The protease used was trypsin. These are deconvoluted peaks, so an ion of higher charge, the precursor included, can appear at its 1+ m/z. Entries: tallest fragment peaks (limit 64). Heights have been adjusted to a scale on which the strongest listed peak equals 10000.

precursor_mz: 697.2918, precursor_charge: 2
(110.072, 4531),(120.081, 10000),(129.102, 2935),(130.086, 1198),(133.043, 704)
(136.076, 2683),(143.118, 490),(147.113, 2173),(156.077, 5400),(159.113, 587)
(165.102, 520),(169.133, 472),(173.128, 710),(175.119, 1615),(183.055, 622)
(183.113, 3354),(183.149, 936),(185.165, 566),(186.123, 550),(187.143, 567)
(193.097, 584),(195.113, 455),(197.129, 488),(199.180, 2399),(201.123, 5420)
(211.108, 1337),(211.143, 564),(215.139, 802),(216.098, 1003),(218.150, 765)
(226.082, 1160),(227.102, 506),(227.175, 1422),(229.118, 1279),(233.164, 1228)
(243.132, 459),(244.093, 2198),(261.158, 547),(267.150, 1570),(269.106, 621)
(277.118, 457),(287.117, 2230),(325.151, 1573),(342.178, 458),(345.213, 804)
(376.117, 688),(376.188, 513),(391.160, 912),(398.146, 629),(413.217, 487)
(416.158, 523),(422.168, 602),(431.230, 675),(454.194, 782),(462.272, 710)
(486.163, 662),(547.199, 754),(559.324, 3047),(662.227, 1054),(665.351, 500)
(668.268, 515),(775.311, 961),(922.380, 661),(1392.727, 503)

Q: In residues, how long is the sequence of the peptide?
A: Peptide length = 11 residues.

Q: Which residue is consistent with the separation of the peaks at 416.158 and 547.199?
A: The step is 131.041; methionine (M) has residue mass 131.040 and matches it.

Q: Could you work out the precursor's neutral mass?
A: From (m/z − 1.00728) × 2 we get 1392.569 Da.

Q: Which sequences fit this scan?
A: EVNEFLDMEMH (prob. 0.99)

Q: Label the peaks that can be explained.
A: 110.072 H immonium, 120.081 F immonium, 156.077 y1, 201.123 a2, 211.108 b2-H2O, 216.098 internal NE-CO, 226.082 internal NE-H2O, 229.118 b2, 233.164 internal FL-CO, 244.093 internal NE, 261.158 internal FL, 269.106 y2-H2O, 277.118 internal EF, 287.117 y2, 325.151 b3-H2O, 376.117 internal DME, 376.188 internal FLD, 391.160 internal NEF, 398.146 y3-H2O, 416.158 y3, 454.194 b4-H2O, 547.199 y4, 662.227 y5, 775.311 y6, 922.380 y7

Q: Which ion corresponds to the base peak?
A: The annotation at m/z 120.081 is F immonium, which stands for the immonium ion of phenylalanine.

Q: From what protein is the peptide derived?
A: SFRICE_001170 (SFRICE_001170, A0A2H1WS83, Spodoptera frugiperda), residues 1012 to 1022 (other genes whose proteins hold it: 1).

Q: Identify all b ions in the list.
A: b2.

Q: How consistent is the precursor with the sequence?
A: Compared with the calculated m/z (697.2918), the error amounts to 0.0 ppm.